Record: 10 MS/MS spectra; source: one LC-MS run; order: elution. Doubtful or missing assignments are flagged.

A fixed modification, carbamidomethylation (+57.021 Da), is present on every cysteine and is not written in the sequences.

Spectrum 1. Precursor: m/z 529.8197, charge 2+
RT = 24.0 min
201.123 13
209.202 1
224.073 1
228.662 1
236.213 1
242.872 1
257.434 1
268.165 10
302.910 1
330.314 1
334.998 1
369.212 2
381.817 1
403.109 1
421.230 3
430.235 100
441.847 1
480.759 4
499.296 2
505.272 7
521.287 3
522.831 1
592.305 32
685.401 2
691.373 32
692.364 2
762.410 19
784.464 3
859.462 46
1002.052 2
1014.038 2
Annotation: none made
Candidate: none found
Part of the spectrum fits: VTPAVSSATAR (2+, m/z 530.29): 201.123 -> b2, 369.212 -> b4, 505.272 -> y5, 592.305 -> y6, 691.373 -> y7, 762.410 -> y8, 859.462 -> y9

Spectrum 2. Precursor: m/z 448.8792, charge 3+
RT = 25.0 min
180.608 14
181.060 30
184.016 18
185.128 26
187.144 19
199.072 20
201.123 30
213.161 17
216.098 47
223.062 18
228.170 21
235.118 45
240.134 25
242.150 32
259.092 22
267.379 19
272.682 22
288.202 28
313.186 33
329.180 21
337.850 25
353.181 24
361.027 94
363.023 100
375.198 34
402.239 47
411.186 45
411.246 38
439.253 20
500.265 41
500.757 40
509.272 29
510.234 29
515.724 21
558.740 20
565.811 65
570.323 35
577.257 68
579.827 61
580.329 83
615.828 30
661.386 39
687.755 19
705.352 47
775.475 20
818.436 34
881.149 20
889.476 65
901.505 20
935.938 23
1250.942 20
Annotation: none made
Candidate: unknown
Part of the spectrum fits: SQIQALKSDAER (3+, m/z 449.24): 216.098 -> b2, 329.180 -> b3, 375.198 -> y3, 577.257 -> y5, 705.352 -> y6, 818.436 -> y7, 889.476 -> y8

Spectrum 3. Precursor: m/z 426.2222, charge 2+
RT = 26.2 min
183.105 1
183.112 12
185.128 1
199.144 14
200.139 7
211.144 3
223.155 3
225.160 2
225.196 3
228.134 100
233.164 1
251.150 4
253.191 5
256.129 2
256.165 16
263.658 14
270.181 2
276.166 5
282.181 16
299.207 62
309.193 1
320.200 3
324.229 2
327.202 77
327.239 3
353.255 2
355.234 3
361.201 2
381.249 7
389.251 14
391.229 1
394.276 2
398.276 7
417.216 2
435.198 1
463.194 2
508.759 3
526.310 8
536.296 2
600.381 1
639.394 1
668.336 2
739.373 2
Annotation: none made
Candidate: not identified

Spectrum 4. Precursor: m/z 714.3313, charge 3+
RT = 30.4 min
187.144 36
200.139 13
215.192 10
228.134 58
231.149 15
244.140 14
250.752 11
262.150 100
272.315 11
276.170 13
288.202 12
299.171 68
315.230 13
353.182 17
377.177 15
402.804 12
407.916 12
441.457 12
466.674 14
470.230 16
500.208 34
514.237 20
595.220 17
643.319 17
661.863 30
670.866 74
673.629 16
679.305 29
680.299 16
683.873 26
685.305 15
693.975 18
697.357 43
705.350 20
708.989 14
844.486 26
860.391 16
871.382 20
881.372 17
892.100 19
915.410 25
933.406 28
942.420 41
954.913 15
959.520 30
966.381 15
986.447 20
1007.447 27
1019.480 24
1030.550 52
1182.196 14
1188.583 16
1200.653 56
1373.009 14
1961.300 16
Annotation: none made
Candidate: not identified

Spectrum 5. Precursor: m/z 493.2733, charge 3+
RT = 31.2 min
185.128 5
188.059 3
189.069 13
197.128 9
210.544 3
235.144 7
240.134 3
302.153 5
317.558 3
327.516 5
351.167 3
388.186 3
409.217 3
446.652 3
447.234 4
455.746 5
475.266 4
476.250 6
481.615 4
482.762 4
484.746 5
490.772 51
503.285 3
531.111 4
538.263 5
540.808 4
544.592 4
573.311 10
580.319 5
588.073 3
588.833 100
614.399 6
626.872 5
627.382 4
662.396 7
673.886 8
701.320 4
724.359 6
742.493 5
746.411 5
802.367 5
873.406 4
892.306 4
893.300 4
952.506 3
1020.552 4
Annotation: none made
Candidate: no confident match

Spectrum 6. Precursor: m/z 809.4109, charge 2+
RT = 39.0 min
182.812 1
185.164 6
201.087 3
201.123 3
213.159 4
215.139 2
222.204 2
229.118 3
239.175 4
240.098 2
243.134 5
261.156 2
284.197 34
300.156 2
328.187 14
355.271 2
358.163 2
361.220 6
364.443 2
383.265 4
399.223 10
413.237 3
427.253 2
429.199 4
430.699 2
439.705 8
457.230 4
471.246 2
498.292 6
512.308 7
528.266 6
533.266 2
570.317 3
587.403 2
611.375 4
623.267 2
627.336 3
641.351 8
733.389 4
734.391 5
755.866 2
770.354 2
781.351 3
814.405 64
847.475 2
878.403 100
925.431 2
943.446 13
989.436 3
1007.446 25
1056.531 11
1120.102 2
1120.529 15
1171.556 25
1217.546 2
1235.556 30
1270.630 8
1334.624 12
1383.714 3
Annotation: none made
Candidate: none found

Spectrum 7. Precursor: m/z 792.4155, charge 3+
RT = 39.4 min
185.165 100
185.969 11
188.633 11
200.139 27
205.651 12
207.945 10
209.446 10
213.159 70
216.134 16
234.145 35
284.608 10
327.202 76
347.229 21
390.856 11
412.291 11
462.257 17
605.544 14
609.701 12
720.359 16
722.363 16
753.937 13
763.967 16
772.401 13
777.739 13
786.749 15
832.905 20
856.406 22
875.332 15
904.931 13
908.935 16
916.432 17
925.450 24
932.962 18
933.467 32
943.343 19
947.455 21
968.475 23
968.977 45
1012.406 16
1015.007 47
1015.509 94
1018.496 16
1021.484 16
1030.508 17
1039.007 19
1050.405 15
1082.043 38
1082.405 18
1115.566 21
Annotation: none made
Candidate: unassigned

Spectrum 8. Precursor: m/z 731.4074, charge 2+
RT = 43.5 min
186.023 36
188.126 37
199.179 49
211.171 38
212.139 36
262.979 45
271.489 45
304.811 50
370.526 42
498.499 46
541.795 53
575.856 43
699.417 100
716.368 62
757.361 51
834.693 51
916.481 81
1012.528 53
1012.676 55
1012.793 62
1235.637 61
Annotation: 199.179 -> a2, 716.368 -> y7, 916.481 -> y9, 1235.637 -> y12
Candidate: LLTFASLAASTPNR
Confidence: tentative

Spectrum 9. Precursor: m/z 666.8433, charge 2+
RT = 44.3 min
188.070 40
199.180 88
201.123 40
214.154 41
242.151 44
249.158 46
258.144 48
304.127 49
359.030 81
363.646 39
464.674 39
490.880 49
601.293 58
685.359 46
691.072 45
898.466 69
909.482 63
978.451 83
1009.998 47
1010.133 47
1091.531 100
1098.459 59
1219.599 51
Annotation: none made
Candidate: no confident match

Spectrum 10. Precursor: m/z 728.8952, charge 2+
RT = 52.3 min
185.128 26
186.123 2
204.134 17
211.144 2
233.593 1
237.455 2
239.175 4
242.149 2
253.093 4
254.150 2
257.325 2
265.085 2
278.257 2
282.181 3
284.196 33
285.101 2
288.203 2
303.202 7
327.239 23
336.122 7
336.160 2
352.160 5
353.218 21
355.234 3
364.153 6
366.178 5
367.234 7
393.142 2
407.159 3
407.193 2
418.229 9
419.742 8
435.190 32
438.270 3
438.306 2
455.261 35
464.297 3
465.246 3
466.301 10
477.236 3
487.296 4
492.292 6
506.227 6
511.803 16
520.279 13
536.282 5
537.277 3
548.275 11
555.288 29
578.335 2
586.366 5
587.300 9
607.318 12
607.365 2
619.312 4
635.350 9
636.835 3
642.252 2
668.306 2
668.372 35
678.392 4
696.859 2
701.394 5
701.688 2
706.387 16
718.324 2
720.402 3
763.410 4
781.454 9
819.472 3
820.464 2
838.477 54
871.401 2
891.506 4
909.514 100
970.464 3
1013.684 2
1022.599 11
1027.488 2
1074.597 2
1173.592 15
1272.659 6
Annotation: 211.144 -> b2, 288.203 -> y2, 438.270 -> b4
Candidate: LPNLETLCLDLR
Confidence: tentative

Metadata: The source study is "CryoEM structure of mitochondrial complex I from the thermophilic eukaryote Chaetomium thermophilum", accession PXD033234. Organism of origin: Thermochaetoides thermophila. Proteins were digested with trypsin. Fragmentation was carried out by HCD, with Orbitrap Fusion Lumos as the instrument.